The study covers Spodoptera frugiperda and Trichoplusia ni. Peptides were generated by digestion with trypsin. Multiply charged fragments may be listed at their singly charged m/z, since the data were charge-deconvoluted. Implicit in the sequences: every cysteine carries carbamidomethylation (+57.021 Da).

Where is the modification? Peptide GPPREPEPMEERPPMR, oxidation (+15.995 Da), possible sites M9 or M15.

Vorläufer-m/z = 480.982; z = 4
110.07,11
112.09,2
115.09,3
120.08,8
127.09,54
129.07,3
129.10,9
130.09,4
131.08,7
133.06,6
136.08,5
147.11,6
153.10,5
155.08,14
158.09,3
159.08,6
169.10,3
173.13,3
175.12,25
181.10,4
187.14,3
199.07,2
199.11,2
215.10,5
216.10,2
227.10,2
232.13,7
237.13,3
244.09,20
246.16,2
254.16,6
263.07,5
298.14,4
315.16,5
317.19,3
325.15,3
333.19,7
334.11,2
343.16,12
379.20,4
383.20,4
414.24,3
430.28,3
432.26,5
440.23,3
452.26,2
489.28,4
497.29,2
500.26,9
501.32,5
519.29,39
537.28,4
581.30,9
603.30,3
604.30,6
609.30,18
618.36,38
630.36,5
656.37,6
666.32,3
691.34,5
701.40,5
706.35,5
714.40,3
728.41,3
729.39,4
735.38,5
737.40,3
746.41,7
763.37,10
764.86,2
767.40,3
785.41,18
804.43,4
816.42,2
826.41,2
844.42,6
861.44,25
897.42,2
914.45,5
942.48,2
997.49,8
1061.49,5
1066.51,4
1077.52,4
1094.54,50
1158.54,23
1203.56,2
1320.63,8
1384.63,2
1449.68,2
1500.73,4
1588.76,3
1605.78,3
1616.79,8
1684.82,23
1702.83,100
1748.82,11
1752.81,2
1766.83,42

The modification must be on M9, not on M15, to fit y4 at 500.26, y5 at 656.37 and y6 at 785.41. So it is M9: GPPREPEPM(+15.99)EERPPMR.

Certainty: 0.99
Matched peaks:
| m/z | ion |
|---|---|
| 175.12 | y1 |
| 500.26 | y4 |
| 656.37 | y5 |
| 785.41 | y6 |
| 914.45 | y7 |
| 1061.49 | y8 |
| 1158.54 | y9 |
| 1384.63 | y11 |
| 1766.83 | y14 |
| 155.08 | b2 |
| 537.28 | b5 |
| 763.37 | b7 |
| 158.09 | y1-NH3 |
| 767.40 | y6-H2O |
| 897.42 | y7-NH3 |
| 997.49 | y8-CH4SO |
| 1094.54 | y9-CH4SO |
| 1320.63 | y11-CH4SO |
| 1449.68 | y12-CH4SO |
| 1605.78 | y13-CH4SO |
| 1702.83 | y14-CH4SO |
| 1748.82 | y14-H2O |
| 127.09 | a2 |
| 735.38 | a7 |
| 383.20 | PRE internal |
| 609.30 | PREPE internal |
| 706.35 | PPREPE internal |
| 112.09 | immonium R-NH3 |